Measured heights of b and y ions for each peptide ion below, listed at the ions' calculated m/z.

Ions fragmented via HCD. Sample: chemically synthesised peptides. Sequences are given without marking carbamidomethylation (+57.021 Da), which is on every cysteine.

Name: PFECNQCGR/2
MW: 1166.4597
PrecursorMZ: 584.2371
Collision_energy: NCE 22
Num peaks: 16
175.119 2 y1
232.140 10 y2
245.128 48 b2
374.171 26 b3
392.171 17 y3
462.177 5 y7^2
520.230 9 y4
534.202 9 b4
535.711 25 y8^2
634.273 14 y5
648.245 5 b5
776.303 4 b6
794.303 41 y6
923.346 100 y7
936.334 2 b7
1070.414 37 y8

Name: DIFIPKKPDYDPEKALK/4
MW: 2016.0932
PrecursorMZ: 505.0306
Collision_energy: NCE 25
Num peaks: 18
147.113 1 y1
229.118 16 b2
331.234 1 y3
343.216 33 y6^2
376.187 11 b3
392.536 3 y10^3
482.261 2 y8^2
489.271 2 b4
510.284 50 y13^3
547.979 16 y14^3
588.301 3 y10^2
597.001 100 y15^3
624.336 1 b16^3
652.348 1 y11^2
666.845 19 b11^2
685.424 3 y6
716.396 1 y12^2
764.922 30 y13^2

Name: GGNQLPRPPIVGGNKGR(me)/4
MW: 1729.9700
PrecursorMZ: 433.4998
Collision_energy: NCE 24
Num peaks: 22
115.050 7 b2
229.093 3 b3
246.156 1 y2
301.672 1 y6^2
336.870 1 y10^3
351.206 3 y7^2
357.152 3 b4
388.904 4 y11^3
410.725 3 b8^2
421.254 100 y12^3
456.275 3 y9^2
458.949 30 y13^3
470.236 2 b5
501.635 12 y14^3
504.801 6 y10^2
539.650 22 y15^3
545.315 1 y5
558.657 1 y16^3
602.337 6 y6
631.378 17 y12^2
687.920 5 y13^2
701.405 2 y7

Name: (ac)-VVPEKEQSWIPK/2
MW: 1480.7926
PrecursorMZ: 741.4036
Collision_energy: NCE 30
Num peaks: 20
147.113 11 y1
241.155 7 b2
244.166 100 y2
357.250 6 y3
470.243 1 b8^2
508.282 5 y8^2
572.803 3 y9^2
621.330 65 y10^2
630.361 3 y5
670.864 10 y11^2
724.388 3 b6
758.420 4 y6
852.446 2 b7
887.462 6 y7
939.478 3 b8
1015.557 7 y8
1144.600 3 y9
1238.642 2 b10
1241.652 26 y10
1335.694 2 b11